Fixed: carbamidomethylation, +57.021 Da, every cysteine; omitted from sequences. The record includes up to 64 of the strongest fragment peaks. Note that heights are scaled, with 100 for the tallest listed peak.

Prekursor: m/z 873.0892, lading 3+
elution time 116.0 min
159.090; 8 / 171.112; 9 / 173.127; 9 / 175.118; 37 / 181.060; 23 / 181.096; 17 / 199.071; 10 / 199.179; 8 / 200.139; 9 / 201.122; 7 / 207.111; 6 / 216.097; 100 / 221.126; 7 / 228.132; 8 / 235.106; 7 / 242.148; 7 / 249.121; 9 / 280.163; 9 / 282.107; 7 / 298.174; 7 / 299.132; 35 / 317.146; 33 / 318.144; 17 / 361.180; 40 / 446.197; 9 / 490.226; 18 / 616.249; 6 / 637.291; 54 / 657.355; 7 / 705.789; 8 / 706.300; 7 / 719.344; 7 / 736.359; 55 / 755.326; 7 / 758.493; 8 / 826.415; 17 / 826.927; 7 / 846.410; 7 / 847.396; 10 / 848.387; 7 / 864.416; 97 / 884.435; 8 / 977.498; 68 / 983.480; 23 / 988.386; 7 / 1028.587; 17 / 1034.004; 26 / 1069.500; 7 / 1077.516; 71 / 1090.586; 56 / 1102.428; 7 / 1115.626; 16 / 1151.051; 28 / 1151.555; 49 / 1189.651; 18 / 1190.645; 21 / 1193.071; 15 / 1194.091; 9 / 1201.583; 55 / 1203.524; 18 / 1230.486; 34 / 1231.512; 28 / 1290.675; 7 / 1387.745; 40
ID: SQTFSTAQDNQPTVLIQVFEGER with a sodium ion in place of a proton (+21.982 Da); the site is not settled (prob. 90%)
Measured neutral mass: 2616.246 Da
Ion assignments: b2 216.097, y7 864.416, y19²⁺ 1077.516, y8 977.498, y9 1090.586, y21²⁺ 1201.583, y6 736.359, y5 637.291, y20²⁺ isotope 1151.555, y3 361.180, y12 1387.745, y1 175.118, b3-H2O 299.132, b11 1230.486, b3 317.146, y20²⁺ 1151.051, y18²⁺ 1034.004, y17²⁺ 983.480, y10 isotope 1190.645, y10 1189.651, y4 490.226, y3²⁺ 181.096, y21-NH3²⁺ 1193.071, b2-NH3 199.071, y7-NH3 847.396, int(PTV-H2O) 280.163, int(TF) 249.121, int(QV-CO) 200.139, b4-H2O 446.197, int(TV-CO) 173.127, int(QV) 228.132, int(TV) 201.122, int(PTV) 298.174, int(FS) 235.106, y6-NH3 719.344, y11 1290.675, b7-NH3 706.300, b10 1102.428, int(TF-CO) 221.126, int(IQ) 242.148, y7-H2O 846.410, b9 988.386, int(FS-CO) 207.111

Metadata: Enzyme: trypsin. The spectra were recorded on Q Exactive.